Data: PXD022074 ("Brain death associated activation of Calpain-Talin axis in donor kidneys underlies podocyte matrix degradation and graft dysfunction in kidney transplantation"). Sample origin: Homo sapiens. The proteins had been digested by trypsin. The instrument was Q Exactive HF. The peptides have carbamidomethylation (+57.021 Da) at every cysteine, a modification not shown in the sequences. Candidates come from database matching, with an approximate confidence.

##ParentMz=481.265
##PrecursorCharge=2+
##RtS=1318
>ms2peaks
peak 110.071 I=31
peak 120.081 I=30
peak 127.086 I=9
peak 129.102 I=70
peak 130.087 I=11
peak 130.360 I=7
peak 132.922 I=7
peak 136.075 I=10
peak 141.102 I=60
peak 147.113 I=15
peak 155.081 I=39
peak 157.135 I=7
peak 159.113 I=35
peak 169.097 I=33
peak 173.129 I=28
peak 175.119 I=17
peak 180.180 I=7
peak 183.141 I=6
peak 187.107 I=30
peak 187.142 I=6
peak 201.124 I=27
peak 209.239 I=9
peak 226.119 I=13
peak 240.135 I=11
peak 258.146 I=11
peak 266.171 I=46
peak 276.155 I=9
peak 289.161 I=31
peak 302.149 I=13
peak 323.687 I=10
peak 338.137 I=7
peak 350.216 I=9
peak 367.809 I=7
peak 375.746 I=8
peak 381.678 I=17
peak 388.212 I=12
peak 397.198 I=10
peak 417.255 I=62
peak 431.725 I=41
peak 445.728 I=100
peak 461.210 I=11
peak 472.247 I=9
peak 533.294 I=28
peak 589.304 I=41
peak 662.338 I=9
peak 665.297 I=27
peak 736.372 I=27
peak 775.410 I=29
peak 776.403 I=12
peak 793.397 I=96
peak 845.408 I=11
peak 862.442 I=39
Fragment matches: [(147.113, "y1 +K"), (276.155, "y2 +E"), (533.294, "y4 +KE"), (662.338, "y5 +E"), (775.410, "y6 +L"), (388.212, "y6++"), (862.442, "y7 +S"), (431.725, "y7++"), (187.107, "b2 +VS"), (129.102, "y1-H2O"), (130.087, "y1-NH3"), (258.146, "y2-H2O"), (169.097, "b2-H2O"), (159.113, "a2")]
Call: VSLEKEEK (99%)
PTMs: none
Formula: C41H72N10O16
Explained intensity: 30%
Bonds covered: 6 of 7
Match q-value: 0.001
Protein: Cell cycle progression protein 1 (CCPG1, Q9ULG6)
Protein positions: 312-319
Measured neutral mass: 960.515 Da